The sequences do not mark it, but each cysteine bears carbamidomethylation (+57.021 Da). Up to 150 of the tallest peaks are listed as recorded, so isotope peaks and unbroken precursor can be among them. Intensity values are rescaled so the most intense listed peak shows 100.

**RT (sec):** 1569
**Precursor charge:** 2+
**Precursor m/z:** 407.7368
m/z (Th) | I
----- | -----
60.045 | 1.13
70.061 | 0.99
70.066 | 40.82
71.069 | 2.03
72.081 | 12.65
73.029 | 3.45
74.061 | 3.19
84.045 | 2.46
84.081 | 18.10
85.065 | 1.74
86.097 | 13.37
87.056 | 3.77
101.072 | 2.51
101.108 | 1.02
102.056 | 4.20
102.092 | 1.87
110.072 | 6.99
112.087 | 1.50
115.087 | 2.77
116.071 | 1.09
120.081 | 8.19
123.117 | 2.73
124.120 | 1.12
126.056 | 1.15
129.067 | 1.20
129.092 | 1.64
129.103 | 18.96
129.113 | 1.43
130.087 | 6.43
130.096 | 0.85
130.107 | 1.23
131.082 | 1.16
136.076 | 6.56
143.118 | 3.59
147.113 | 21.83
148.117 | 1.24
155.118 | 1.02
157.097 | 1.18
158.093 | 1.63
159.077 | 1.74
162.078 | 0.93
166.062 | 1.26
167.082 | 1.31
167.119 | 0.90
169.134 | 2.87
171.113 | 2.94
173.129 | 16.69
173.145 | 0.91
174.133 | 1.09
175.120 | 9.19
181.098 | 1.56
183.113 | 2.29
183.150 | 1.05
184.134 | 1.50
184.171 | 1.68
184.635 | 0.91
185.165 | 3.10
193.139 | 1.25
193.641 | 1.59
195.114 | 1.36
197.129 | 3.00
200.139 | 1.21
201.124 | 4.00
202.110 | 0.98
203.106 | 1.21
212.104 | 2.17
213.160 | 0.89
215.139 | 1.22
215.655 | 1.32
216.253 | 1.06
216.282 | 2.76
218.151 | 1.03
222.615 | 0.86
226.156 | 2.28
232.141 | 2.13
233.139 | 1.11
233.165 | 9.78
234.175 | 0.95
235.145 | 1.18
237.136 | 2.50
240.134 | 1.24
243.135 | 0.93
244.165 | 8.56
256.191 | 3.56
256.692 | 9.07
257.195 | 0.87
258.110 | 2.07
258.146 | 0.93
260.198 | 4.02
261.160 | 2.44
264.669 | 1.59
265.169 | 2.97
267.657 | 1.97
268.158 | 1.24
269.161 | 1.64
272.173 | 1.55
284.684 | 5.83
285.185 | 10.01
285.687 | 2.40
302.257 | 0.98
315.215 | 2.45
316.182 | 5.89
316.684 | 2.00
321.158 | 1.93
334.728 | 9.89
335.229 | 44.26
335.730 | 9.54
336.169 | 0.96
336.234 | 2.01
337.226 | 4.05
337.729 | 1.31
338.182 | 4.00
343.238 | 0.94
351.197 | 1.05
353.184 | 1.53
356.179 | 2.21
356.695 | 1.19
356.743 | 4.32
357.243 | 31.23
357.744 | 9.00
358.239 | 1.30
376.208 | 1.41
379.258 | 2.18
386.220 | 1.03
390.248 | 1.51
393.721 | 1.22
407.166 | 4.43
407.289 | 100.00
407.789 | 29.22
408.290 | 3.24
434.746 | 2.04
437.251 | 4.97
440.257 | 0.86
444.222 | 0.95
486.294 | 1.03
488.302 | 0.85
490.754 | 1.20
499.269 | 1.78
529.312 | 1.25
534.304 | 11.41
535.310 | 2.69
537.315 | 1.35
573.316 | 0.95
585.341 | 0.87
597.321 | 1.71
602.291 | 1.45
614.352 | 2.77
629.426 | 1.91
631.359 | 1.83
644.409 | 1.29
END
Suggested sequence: TVQEIPK, probability 95%
Formula: C36H63N9O12; Calculated monoisotopic mass: 813.4596 Da; Error: -0.7 ppm; Intensity explained: 27%; Bonds covered: 4 of 6; Organism: Ectocarpus siliculosus; Precursor neutral mass: 813.459 Da; Residues the ladder does not order: T1-V2, E4-I5
Marked peaks:
70.066  immonium P
147.113  y1
129.103  y1-H2O
84.081  immonium K-NH3
173.129  a2
86.097  immonium L/I
72.081  immonium V
244.165  y2
130.087  y1-NH3
102.056  immonium E
201.124  b2
74.061  a1
614.352  y5
101.072  immonium Q
84.045  immonium E-H2O
183.113  b2-H2O
226.156  y2-H2O
71.069  immonium P iso1
597.321  y5-NH3
148.117  y1 iso1
174.133  a2 iso1
486.294  y4
101.108  immonium K

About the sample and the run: organism=Ectocarpus siliculosus. The enzyme used for digestion was trypsin. Mass spectrometer Q Exactive HF-X, fragmentation HCD.